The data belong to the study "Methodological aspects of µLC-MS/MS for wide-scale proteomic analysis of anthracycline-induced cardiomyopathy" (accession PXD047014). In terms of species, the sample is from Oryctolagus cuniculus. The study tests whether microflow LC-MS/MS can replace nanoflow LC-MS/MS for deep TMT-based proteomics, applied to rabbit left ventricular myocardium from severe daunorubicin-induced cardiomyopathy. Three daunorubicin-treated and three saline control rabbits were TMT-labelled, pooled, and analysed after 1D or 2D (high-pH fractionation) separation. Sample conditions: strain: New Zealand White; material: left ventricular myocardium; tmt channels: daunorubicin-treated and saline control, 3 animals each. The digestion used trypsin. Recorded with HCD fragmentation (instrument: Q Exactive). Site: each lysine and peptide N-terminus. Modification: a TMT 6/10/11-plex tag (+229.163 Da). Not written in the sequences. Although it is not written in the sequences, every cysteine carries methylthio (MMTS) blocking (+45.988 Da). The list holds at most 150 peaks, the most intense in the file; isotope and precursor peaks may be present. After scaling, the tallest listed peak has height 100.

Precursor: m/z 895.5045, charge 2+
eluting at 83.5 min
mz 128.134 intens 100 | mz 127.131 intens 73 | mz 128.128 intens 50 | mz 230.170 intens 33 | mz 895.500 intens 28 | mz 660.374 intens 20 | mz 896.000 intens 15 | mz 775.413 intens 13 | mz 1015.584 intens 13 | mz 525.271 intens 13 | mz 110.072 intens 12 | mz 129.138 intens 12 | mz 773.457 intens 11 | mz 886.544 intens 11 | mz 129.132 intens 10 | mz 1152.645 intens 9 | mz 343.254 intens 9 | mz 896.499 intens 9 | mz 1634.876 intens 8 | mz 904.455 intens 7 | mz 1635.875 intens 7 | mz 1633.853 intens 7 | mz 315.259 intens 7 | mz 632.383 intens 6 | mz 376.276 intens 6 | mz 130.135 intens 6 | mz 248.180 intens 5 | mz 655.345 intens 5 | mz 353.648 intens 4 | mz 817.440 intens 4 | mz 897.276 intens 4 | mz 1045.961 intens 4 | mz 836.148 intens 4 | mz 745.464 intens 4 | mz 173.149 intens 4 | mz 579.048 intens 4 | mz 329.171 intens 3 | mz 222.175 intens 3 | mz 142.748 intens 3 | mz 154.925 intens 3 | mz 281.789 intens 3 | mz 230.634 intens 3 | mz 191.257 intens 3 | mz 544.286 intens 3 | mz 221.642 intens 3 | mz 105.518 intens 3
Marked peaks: y1 +K = 376.276, y2 +C = 525.271, y4 +HI = 775.413, y5 +E = 904.455, b1 +L = 343.254, b4 +STE = 660.374, b5 +L = 773.457, b6 +I = 886.544, b7 +E = 1015.584, b8 +H = 1152.645, a1 = 315.259, a4 = 632.383, a5 = 745.464, parent²⁺ = 895.500, immonium H = 110.072, cleaved tag = 230.170, reporter = 127.131, reporter = 128.128, reporter = 128.134, reporter = 129.132, reporter = 129.138, reporter = 130.135, parent²⁺ isotope = 896.000, parent²⁺ 2nd isotope = 896.499
Best candidate: LSTELIEHICK - 99%
Modified residues: only the fixed ones
Formula: C73[13C]8H138N16[15N]2O22S2
Error: +3.4 ppm
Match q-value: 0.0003